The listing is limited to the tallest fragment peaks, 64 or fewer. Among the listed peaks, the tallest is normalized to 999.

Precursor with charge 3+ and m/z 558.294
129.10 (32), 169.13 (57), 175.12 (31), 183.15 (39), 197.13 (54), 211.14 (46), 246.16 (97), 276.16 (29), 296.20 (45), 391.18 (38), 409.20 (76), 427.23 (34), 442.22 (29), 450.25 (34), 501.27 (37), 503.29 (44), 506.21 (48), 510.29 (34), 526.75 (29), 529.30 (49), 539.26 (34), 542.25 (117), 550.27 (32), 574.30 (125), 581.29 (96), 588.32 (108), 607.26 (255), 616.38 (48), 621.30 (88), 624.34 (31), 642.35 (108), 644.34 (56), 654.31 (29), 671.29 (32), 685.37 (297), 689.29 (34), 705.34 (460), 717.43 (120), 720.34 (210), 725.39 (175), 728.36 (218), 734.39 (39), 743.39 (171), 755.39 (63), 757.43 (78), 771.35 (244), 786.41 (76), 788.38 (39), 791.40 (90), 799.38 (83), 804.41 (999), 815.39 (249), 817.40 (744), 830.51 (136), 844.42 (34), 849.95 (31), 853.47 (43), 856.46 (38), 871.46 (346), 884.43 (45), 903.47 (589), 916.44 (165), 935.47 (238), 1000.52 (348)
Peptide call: VDKGLETLPLTDDEK
Estimated confidence: 0.99
Molecular formula: C72H121N17O28
Calculated monoisotopic mass: 1671.8567 Da
Intensity explained: 25%
Cleavages seen: 8 of 14
From protein: Fructose-bisphosphate aldolase 1 (ald-1, Q8I8I2)
Precursor neutral mass: 1671.860 Da
Order not shown by the fragments: V1-E6, E14-K15
Marked peaks:
129.10 32 y1-H2O
169.13 57 unassigned
175.12 31 unassigned
183.15 39 unassigned
197.13 54 unassigned
211.14 46 unassigned
246.16 97 unassigned
276.16 29 y2
296.20 45 unassigned
391.18 38 y3
409.20 76 y7++
427.23 34 unassigned
442.22 29 unassigned
450.25 34 unassigned
501.27 37 unassigned
503.29 44 unassigned
506.21 48 y4
510.29 34 unassigned
526.75 29 unassigned
529.30 49 unassigned
539.26 34 unassigned
542.25 117 internal-PLTDD
550.27 32 unassigned
574.30 125 unassigned
581.29 96 unassigned
588.32 108 unassigned
607.26 255 y5
616.38 48 unassigned
621.30 88 unassigned
624.34 31 unassigned
642.35 108 b6
644.34 56 unassigned
654.31 29 unassigned
671.29 32 internal-PLTDDE
685.37 297 unassigned
689.29 34 unassigned
705.34 460 unassigned
717.43 120 unassigned
720.34 210 y6
725.39 175 b7-H2O
728.36 218 unassigned
734.39 39 unassigned
743.39 171 b7
755.39 63 unassigned
757.43 78 unassigned
771.35 244 unassigned
786.41 76 unassigned
788.38 39 unassigned
791.40 90 unassigned
799.38 83 y7-H2O
804.41 999 unassigned
815.39 249 unassigned
817.40 744 y7
830.51 136 unassigned
844.42 34 unassigned
849.95 31 unassigned
853.47 43 unassigned
856.46 38 unassigned
871.46 346 unassigned
884.43 45 unassigned
903.47 589 unassigned
916.44 165 unassigned
935.47 238 unassigned
1000.52 348 unassigned
Apparently also in the isolation window: IPVVMNVDAR/2 at m/z 557.31, with 175.12 = y1 | 211.14 = b2 | 246.16 = y2 | 574.30 = y5 | 705.34 = y6 | 804.41 = y7 | 903.47 = y8 | 1000.52 = y9

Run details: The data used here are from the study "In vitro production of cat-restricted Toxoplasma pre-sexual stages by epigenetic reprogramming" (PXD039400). Organisms in this study: Homo sapiens and Toxoplasma gondii RH. Sample details: strain: RH AP2XII-1 mAID / AP2XI-2 mAID; material: infected human foreskin fibroblast cells; genotype: AP2XII-1 and AP2XI-2 conditional double knockdown (auxin-inducible degron); treatment: indole-3-acetic acid (AP2 depletion); time: 48 h; medium: DMEM with 10% fetal bovine serum. Proteolysis was carried out with trypsin. Acquisition was done on Q Exactive HF.